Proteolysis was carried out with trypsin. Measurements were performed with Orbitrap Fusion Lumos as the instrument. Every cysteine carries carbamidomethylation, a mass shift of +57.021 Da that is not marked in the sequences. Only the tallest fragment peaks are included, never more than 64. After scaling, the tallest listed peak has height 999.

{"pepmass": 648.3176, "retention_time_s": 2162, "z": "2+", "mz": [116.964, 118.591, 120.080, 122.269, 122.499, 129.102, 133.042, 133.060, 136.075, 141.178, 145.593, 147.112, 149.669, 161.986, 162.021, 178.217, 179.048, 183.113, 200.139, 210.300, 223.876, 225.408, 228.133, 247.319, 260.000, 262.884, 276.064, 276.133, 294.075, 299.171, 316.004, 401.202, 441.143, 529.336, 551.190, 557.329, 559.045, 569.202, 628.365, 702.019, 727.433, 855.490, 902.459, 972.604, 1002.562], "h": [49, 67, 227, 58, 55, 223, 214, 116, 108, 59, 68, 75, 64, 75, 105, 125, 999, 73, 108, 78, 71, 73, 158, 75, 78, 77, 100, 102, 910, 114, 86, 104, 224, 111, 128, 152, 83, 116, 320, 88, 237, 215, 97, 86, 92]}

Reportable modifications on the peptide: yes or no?
No reportable modification.

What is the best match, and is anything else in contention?
KVSEIAVQFDC
Probability: 99%

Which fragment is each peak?
120.080 is imm(F) | 133.042 is imm(C(cam)) | 179.048 is y1 | 200.139 is internal-VQ-CO | 228.133 is internal-VQ | 276.064 is y2-H2O | 276.133 is internal-QF | 294.075 is y2 | 299.171 is internal-AVQ | 401.202 is internal-SEIA | 441.143 is y3 | 529.336 is a5 | 551.190 is y4-H2O | 557.329 is b5 | 569.202 is y4 | 628.365 is b6 | 727.433 is b7 | 855.490 is b8 | 1002.562 is b9

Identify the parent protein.
Hypothetical lipoprotein (Fjoh_5055, A5F9R8), residues 259 to 269.

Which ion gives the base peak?
The identity of the m/z 179.048 peak is y1: the last residue (C), charge 1+.

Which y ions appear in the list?
y1, y2, y3 and y4.